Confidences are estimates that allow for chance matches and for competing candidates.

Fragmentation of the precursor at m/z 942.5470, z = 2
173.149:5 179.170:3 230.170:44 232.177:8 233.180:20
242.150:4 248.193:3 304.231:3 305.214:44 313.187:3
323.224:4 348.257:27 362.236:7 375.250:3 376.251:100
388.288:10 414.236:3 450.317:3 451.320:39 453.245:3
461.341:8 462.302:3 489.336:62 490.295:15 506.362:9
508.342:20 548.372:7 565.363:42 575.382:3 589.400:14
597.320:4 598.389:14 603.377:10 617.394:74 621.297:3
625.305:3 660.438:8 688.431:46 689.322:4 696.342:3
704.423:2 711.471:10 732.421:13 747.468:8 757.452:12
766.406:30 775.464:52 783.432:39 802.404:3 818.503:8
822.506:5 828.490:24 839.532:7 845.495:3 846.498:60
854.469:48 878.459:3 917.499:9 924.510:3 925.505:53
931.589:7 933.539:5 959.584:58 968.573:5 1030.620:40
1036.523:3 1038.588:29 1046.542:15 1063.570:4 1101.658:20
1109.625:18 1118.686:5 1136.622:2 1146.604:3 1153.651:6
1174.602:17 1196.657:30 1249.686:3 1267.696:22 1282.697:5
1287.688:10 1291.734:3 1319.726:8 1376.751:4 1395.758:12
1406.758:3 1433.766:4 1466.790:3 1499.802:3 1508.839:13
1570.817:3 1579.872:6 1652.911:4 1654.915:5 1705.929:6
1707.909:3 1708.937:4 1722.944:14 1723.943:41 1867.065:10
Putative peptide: (tmtpro)-ALQASALAAW(diox)GGK(tmtpro) - 0.90
Modified residues: a TMTpro tag on the N-terminus, dioxidation on W10 and a TMTpro tag on K13
Precursor mass error: +1.7 ppm
Explained intensity: 72%
Bond coverage: 12 of 12
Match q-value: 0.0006
Taxon: Mus musculus
Stretches of unproven order: none
Peaks accounted for:
451.320  y1 +K(tmtpro)
508.342  y2 +G
565.363  y3 +G
783.432  y4 +W(diox)
854.469  y5 +A
925.505  y6 +A
1038.588  y7 +L
1109.625  y8 +A
1196.657  y9 +S
1267.696  y10 +A
1395.758  y11 +Q
1508.839  y12 +L
376.251  b1 +(tmtpro)-A
489.336  b2 +L
617.394  b3 +Q
688.431  b4 +A
775.464  b5 +S
846.498  b6 +A
959.584  b7 +L
1030.620  b8 +A
1101.658  b9 +A
1319.726  b10 +W(diox)
1376.751  b11 +G
1433.766  b12 +G
766.406  y4-NH3
1249.686  y10-H2O
757.452  b5-H2O
828.490  b6-H2O
348.257  a1
461.341  a2
589.400  a3
660.438  a4
747.468  a5
818.503  a6
931.589  a7
1291.734  a10
933.539  precursor-H2O^2+
242.150  int(LQ)
313.187  int(LQA)
305.214  whole tag

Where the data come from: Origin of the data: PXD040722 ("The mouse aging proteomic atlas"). Taxon: Mus musculus. The sample: strain: C57BL/6J; genotype: wild type; mixed in run: ages 6, 15, 24 and 30 months. The sample was digested using trypsin. Acquired on Orbitrap Fusion Lumos.